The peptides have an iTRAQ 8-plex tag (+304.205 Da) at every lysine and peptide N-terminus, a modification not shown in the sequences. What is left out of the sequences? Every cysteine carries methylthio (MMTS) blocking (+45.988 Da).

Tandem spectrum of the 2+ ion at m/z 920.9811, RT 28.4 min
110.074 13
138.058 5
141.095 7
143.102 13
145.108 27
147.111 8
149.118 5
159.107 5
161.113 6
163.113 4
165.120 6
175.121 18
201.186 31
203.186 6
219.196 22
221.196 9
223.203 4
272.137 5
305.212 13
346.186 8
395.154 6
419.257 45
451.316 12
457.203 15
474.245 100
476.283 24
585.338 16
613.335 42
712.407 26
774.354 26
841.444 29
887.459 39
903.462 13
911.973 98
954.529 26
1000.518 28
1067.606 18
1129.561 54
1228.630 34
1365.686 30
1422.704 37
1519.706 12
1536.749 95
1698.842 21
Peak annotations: [(474.25, "y4"), (911.97, "p-H2O²⁺"), (1129.56, "y10"), (419.26, "b1"), (613.34, "b3"), (1422.70, "y13"), (1228.63, "y11"), (1365.69, "y12"), (841.44, "b5"), (1000.52, "y9"), (712.41, "b4"), (954.53, "b6"), (774.35, "y7"), (476.28, "b2"), (1067.61, "b7"), (175.12, "y1"), (585.34, "a3"), (110.07, "H immonium"), (305.21, "tag ion"), (346.19, "y3"), (272.14, "y2-NH3")]
Sequence: NGHVEIIANDQGNR
Reliability: 99%
Modifications: only the fixed ones
Calculated monoisotopic mass: 1839.9494 Da
Mass error: -1.0 ppm
Matched intensity: 65%
Bond coverage: 10 of 13
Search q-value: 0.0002

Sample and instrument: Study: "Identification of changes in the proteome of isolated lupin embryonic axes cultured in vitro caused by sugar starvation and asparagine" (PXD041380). Organisms in this study: Lupinus albus and Lupinus mutabilis. Recorded for this sample: material: embryonic axes; time: 96 h in vitro culture; medium: Heller medium. Digestion of the proteins employed trypsin. Measured on Q Exactive.